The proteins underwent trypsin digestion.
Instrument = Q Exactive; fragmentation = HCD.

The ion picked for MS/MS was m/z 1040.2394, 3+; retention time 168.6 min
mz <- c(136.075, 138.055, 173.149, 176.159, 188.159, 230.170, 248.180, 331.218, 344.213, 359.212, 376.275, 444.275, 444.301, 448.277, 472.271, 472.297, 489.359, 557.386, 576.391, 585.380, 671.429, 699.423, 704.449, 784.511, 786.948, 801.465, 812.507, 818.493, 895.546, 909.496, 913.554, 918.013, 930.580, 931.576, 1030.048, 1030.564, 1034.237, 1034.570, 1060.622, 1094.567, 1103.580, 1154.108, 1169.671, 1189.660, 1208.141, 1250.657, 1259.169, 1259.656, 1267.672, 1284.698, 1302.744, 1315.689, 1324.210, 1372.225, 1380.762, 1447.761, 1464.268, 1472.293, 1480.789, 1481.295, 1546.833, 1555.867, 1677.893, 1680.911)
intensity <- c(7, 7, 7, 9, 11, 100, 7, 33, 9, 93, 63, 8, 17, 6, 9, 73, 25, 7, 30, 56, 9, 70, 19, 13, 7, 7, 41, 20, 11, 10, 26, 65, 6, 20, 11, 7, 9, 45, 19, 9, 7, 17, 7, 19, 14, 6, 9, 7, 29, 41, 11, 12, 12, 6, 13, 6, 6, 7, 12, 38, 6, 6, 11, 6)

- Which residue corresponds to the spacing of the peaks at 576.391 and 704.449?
  They sit 128.058 apart, and that matches glutamine (Q) (residue mass 128.059).

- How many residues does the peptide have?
  Number of residues: 22.

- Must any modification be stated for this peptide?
  Yes. Reportable: a TMT 6/10/11-plex tag on the N-terminus and a TMT 6/10/11-plex tag on K22.

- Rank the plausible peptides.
  (tmt)-ELLNLTQQDYVNRIEELNQSLK(tmt)
P(correct): 99%
Not ruled out: nothing close

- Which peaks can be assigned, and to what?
  136.08 -> Imm-Y, 230.17 -> tag ion, 331.22 -> a1, 344.21 -> y4-17^2, 359.21 -> b1, 376.28 -> y1, 444.30 -> a2, 472.30 -> b2, 489.36 -> y2, 557.39 -> a3, 576.39 -> y3, 585.38 -> b3, 671.43 -> a4, 699.42 -> b4, 704.45 -> y4, 784.51 -> a5, 786.95 -> y11^2, 801.47 -> y5-17, 812.51 -> b5, 818.49 -> y5, 895.55 -> b6-18, 909.50 -> y13-17^2, 913.55 -> b6, 918.01 -> y13^2, 931.58 -> y6, 1030.05 -> b15^2, 1034.24 -> precursor-18^3, 1034.57 -> precursor-17^3, 1060.62 -> y7, 1094.57 -> b16^2, 1103.58 -> y16^2, 1154.11 -> y17^2, 1169.67 -> b8, 1189.66 -> y8, 1208.14 -> b18^2, 1259.17 -> y19-17^2, 1267.67 -> y19^2, 1284.70 -> b9, 1302.74 -> y9, 1315.69 -> b20^2, 1324.21 -> y20^2, 1372.23 -> b21^2, 1380.76 -> y21^2, 1447.76 -> b10, 1546.83 -> b11, 1555.87 -> y11-17

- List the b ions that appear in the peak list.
  b1, b2, b3, b4, b5, b6, b8, b9, b10, b11, b15, b16, b18, b20 and b21.

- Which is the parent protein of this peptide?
  VPS35 endosomal protein-sorting factor-like (VPS35L, Q7Z3J2), residues 175 to 196.